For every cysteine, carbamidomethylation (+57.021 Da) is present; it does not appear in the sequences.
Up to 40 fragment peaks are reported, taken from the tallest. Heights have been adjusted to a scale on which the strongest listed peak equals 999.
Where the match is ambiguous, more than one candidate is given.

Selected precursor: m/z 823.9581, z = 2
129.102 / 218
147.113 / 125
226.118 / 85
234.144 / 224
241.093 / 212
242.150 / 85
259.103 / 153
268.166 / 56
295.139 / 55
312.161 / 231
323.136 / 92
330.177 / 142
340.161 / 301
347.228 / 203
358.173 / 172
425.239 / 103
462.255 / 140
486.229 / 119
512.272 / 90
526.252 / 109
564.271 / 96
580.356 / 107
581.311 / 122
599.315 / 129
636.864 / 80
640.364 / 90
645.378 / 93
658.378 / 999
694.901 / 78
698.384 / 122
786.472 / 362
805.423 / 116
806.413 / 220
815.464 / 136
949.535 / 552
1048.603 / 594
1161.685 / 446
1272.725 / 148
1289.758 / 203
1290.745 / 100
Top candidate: GGGSVQIVYKPVDLSK
Match confidence: high
PTMs: none
Elemental formula: C74H123N19O23
Theoretical neutral mass: 1645.9039 Da
Protein match: Microtubule-associated protein tau (MAPT, P10636)
Position in protein: 619-634
Taxon: Homo sapiens
Neutral mass: 1645.902 Da
Order taken from the database: G1-S4, P11-V12
Interpreted peaks:
129.102 / 218 (y1-H2O)
147.113 / 125 (y1)
226.118 / 85 (?)
234.144 / 224 (y2)
241.093 / 212 (b4-H2O)
242.150 / 85 (int QI)
259.103 / 153 (b4)
268.166 / 56 (?)
295.139 / 55 (?)
312.161 / 231 (?)
323.136 / 92 (?)
330.177 / 142 (a5)
340.161 / 301 (b5-H2O)
347.228 / 203 (y3)
358.173 / 172 (b5)
425.239 / 103 (int PVDL)
462.255 / 140 (y4)
486.229 / 119 (b6)
512.272 / 90 (int PVDLS)
526.252 / 109 (?)
564.271 / 96 (?)
580.356 / 107 (?)
581.311 / 122 (b7-H2O)
599.315 / 129 (b7)
636.864 / 80 (y11-NH3++)
640.364 / 90 (y6-H2O)
645.378 / 93 (y11++)
658.378 / 999 (y6)
694.901 / 78 (?)
698.384 / 122 (b8)
786.472 / 362 (y7)
805.423 / 116 (?)
806.413 / 220 (?)
815.464 / 136 (?)
949.535 / 552 (y8)
1048.603 / 594 (y9)
1161.685 / 446 (y10)
1272.725 / 148 (y11-NH3)
1289.758 / 203 (y11)
1290.745 / 100 (?)

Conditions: Derived from Homo sapiens. Fragment ions were generated by HCD.